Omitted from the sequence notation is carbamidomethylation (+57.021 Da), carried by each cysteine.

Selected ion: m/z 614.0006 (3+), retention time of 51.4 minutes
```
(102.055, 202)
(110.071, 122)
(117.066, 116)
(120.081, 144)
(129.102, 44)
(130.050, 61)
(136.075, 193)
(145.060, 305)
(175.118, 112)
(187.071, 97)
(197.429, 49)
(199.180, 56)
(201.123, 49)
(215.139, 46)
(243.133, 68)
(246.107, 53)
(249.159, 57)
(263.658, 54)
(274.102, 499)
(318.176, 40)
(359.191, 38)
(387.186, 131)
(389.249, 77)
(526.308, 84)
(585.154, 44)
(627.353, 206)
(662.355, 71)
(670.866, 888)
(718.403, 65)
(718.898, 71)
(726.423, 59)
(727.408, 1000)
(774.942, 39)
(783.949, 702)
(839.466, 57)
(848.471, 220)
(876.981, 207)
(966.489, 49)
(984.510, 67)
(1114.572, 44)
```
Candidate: SGELISLREEVTHLTR
Posterior probability: 99%
Other possibilities: none close
Modified residues: none; Chemical formula: C78H134N24O27; Theoretical neutral mass: 1838.9850 Da; Intensity explained: 89%; Backbone bonds with an ion: 11 of 15; Source protein: Sperm-associated antigen 5 (SPAG5, Q96R06); Observed mass: 1838.980 Da
Labelled peaks: {"y1+": 175.12, "y3+": 389.25, "y4+": 526.31, "y4++": 263.66, "y5+": 627.35, "y6+": 726.42, "y8+": 984.51, "y11++": 670.87, "y12++": 727.41, "y13++": 783.95, "y14++": 848.47, "y15++": 876.98, "b2+": 145.06, "b3+": 274.10, "b4+": 387.19, "b10+": 1114.57, "y8-H2O+": 966.49, "y11-NH3++": 662.36, "y12-H2O++": 718.40, "y12-NH3++": 718.90, "y13-H2O++": 774.94, "b8-NH3+": 839.47, "a2+": 117.07, "a3+": 246.11, "a4+": 359.19, "GE internal": 187.07, "IS internal": 201.12, "LT internal": 215.14, "EL internal": 243.13, "Imm-E": 102.06, "Imm-H": 110.07}

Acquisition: This one is from Homo sapiens. Sample conditions: strain: HEK293; material: cells; extract: total proteome; method: SILAC labelling; fraction: 05. Proteolysis was carried out with trypsin. Fragmentation by HCD.